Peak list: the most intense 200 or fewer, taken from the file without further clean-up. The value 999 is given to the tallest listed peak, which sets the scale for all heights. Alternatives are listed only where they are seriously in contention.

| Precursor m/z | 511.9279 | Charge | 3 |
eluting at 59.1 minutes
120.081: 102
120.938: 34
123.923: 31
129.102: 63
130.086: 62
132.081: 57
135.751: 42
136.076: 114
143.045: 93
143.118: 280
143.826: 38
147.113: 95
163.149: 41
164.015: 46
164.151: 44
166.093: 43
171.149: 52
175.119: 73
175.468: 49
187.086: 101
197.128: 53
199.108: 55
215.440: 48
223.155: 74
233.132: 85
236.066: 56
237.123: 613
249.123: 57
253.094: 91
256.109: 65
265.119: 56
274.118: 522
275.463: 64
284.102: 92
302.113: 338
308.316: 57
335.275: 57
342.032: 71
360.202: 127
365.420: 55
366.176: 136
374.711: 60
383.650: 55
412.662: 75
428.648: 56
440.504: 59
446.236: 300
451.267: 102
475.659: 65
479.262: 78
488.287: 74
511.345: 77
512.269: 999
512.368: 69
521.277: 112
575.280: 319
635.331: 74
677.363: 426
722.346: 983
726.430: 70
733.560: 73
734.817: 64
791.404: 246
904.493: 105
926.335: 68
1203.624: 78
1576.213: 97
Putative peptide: TYLDHLNPEYLR
Chance of being right: 0.99
Other contenders: -
Monoisotopic mass: 1532.7623 Da
Error: -0.3 ppm
From protein: Methionine--tRNA ligase (metG, A0A2K8U4J9)
Ion assignments: a2 = 237.123, y5 = 677.363, y6 = 791.404, int LDH = 366.176, immonium Y = 136.076, y8^2 = 521.277, y7 = 904.493, y3 = 451.267, int LDHL = 479.262, y10^2 = 635.331, y1 = 175.119, b2 = 265.119

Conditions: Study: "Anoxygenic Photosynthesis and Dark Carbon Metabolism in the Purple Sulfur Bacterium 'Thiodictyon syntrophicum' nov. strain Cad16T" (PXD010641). Sampled organism(s): Candidatus Thiodictyon syntrophicum str. Cad16. Sample details: strain: Cad16T; genome: GCA_002813775.1; material: cells from in situ dialysis bag culture; medium: autotrophic Pfennig's medium II; setting: Lake Cadagno chemocline, in situ. Proteins were cut into peptides with trypsin. Note that the data were acquired on Q Exactive with HCD fragmentation.